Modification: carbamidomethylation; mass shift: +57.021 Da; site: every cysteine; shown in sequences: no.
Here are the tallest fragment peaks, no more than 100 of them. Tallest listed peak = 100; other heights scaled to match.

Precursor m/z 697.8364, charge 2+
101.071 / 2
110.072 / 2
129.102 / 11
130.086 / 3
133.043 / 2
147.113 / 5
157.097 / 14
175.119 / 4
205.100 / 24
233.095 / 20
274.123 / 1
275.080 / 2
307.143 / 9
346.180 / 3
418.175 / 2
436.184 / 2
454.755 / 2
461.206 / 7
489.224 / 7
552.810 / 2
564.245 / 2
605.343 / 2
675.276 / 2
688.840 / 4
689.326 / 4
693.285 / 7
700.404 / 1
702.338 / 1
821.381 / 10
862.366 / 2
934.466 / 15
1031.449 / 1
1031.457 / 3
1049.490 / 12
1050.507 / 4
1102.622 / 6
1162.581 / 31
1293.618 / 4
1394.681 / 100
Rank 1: TMLDLKEQECK, 99%
Mods: only the fixed ones
Formula: C57H99N15O21S2
Error: +0.1 ppm
Share of listed intensity explained: 53%
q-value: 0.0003
Neutral mass: 1393.658 Da
Identified fragments: 1162.581 = y9, 205.100 = a2, 233.095 = b2, 934.466 = y7, 1049.490 = y8, 129.102 = y1-H2O, 821.381 = y6, 307.143 = y2, 693.285 = y5, 461.206 = b4, 147.113 = y1, 1293.618 = y10, 689.326 = precursor-NH3^2+, 346.180 = b3, 130.086 = y1-NH3, 564.245 = y4, 133.043 = imm C(cam), 675.276 = y5-H2O, 418.175 = y3-H2O, 436.184 = y3, 101.071 = imm Q

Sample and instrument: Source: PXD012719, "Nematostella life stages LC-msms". The sample analysed here came from Nematostella vectensis. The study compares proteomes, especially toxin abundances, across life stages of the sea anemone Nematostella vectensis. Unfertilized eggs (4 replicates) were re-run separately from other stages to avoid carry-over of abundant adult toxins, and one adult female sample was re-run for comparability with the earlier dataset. Proteolysis: trypsin. The instrument used was Q Exactive. The software merged each recognised isotope cluster into one peak at charge 1.